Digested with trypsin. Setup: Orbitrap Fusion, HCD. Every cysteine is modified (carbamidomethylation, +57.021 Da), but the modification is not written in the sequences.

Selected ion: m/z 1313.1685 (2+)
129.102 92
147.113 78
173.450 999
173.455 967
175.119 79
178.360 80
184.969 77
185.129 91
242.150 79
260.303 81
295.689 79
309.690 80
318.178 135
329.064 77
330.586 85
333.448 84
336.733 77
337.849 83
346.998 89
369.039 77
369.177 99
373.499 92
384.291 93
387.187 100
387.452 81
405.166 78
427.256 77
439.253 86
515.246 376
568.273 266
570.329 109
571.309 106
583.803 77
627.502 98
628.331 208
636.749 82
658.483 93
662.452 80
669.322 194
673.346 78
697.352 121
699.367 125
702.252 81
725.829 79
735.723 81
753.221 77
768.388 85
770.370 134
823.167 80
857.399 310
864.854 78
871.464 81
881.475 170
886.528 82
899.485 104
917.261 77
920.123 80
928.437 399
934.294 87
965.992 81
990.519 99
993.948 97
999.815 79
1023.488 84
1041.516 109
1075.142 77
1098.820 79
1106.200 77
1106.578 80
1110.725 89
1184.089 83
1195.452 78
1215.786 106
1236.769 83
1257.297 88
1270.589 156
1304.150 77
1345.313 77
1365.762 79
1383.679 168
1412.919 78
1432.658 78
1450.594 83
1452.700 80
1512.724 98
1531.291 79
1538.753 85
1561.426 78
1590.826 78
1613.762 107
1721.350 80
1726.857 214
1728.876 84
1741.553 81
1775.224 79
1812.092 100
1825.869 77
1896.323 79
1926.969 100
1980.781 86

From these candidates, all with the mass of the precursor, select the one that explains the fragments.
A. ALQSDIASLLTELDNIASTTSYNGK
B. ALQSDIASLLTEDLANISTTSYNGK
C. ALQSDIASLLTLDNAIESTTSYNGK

Choice A, ALQSDIASLLTELDNIASTTSYNGK. How many b and y ions match? 19 for A, 16 for B and 15 for C.

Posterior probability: 0.99
Fragment assignments: 928.44 is y9 | 515.25 is b5 | 857.40 is y8 | 568.27 is y5 | 1726.86 is y16 | 628.33 is b6 | 669.32 is y6 | 881.48 is b9-H2O | 1383.68 is y13 | 1270.59 is y12 | 318.18 is y3 | 770.37 is y7 | 699.37 is b7 | 1041.52 is y10 | 1613.76 is y15 | 899.49 is b9 | 1926.97 is y18 | 387.19 is int. SDIA | 1512.72 is y14 | 129.10 is y1-H2O | 185.13 is b2 | 768.39 is b8-H2O | 147.11 is y1 | 1304.15 is precursor-H2O 2+